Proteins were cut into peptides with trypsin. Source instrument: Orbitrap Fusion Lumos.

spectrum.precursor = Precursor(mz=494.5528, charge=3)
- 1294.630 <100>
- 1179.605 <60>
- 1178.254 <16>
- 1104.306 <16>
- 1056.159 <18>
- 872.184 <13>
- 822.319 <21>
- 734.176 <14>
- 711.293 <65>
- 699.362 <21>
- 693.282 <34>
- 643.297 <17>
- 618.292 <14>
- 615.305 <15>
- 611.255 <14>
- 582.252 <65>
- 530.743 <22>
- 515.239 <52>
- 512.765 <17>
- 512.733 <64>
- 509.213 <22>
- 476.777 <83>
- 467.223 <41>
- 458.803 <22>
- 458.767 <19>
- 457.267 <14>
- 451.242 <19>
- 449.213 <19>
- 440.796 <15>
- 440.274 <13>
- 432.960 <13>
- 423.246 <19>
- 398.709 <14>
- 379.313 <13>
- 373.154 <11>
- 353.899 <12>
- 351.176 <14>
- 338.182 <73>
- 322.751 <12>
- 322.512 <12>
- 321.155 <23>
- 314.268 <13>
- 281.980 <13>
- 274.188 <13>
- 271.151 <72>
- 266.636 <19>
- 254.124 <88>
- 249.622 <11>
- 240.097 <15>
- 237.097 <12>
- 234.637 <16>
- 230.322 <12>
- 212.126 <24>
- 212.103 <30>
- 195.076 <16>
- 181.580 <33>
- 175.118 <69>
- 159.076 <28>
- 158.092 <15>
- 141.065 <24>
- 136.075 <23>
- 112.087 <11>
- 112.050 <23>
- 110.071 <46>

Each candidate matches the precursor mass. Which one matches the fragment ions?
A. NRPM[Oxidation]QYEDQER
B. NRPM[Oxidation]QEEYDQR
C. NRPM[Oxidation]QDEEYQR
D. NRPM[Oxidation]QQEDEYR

Candidate D, NRPM[Oxidation]QQEDEYR. Matched b and y ions: 4 for A, 4 for B, 4 for C and 8 for D.

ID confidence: high
Runners-up: NRP[Oxidation]MQQEDEYR [very low]
Assignments for the first candidate: 175.118: y_1+ | 338.182: y_2+ | 467.223: y_3+ | 582.252: y_4+ | 711.293: y_5+ | 271.151: b_2+ | 515.239: b_4+ | 643.297: b_5+ | 158.092: y_1-NH3+ | 321.155: y_2-NH3+ | 449.213: y_3-H2O+ | 693.282: y_5-H2O+ | 822.319: y_6-NH3+ | 254.124: b_2-NH3+ | 351.176: b_3-NH3+ | 451.242: b_4-CH4SO+ | 615.305: a_5+ | 373.154: int PM[Oxidation]Q | 112.087: Imm-R-NH3 | 136.075: Imm-Y